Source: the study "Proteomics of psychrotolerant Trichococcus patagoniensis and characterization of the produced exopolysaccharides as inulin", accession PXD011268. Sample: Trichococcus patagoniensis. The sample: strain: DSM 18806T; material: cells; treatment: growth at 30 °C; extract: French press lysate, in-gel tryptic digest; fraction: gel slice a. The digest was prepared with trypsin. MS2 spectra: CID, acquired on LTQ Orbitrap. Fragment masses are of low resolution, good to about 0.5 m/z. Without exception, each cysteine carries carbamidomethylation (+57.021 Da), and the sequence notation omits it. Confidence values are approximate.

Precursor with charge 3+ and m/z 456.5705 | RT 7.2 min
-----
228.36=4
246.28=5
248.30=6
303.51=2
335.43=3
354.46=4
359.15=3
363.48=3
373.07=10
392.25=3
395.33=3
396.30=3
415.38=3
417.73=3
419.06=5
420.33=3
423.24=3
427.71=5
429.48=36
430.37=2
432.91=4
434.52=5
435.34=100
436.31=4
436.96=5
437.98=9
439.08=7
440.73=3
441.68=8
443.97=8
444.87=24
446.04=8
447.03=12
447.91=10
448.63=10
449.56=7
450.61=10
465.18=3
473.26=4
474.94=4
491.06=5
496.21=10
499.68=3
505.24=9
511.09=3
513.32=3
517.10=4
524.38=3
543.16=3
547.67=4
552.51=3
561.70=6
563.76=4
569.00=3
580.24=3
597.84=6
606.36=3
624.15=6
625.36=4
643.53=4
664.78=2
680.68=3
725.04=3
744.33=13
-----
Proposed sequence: RAPNGQTM[Oxidation]HIAR
Probability correct: 99%
Precursor error: +0.6 ppm | Explained intensity: 13% | Bond coverage: 2 of 11 | Protein match: Alanine--tRNA ligase (alaS, A0A2T5IR94) | Species: Trichococcus patagoniensis | Precursor neutral mass: 1366.690 Da
Annotation: 359.15 [y(3)] | 373.07 [y(6) 2+] | 450.61 [p-H2O 3+] | 496.21 [y(4) or b(5)] | 505.24 [b(9) 2+] | 624.15 [b(6)] | 744.33 [y(6)]